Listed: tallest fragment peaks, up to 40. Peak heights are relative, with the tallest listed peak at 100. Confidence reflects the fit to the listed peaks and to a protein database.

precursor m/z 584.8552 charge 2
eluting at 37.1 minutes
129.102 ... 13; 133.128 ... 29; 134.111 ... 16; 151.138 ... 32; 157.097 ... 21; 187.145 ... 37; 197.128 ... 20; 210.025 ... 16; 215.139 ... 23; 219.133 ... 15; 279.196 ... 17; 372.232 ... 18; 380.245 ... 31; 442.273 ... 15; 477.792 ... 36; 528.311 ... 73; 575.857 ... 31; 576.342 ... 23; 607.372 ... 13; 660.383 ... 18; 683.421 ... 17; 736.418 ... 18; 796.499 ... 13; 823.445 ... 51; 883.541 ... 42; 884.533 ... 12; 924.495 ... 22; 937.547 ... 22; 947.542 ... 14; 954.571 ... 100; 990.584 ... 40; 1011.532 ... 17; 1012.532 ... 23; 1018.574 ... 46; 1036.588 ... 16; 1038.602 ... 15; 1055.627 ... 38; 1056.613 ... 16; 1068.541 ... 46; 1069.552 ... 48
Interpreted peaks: 151.138 is y1 +K(+4.03), 279.196 is y3 +GA, 683.421 is y6 +R(+6.02)QN, 796.499 is y7 +L, 883.541 is y8 +S, 442.273 is y8^2+, 954.571 is y9 +A, 477.792 is y9^2+, 1055.627 is y10 +T, 528.311 is y10^2+, 215.139 is b2 +LT, 947.542 is b9, 1018.574 is b10 +A, 133.128 is y1-H2O, 134.111 is y1-NH3, 937.547 is y9-NH3, 1038.602 is y10-NH3, 197.128 is b2-H2O, 187.145 is a2, 990.584 is a10, 575.857 is parent-H2O^2+, 576.342 is parent-NH3^2+
Top candidate: LTASLR(+6.02)QNGAK(+4.03) - very high
PTMs: a heavy SILAC label on R6 and a SILAC label on K11
Formula: C42[13C]6H83[2H]4N17O16
Error: -0.9 ppm

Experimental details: Proteins were proteolysed with trypsin. Measured on Orbitrap Fusion (HCD).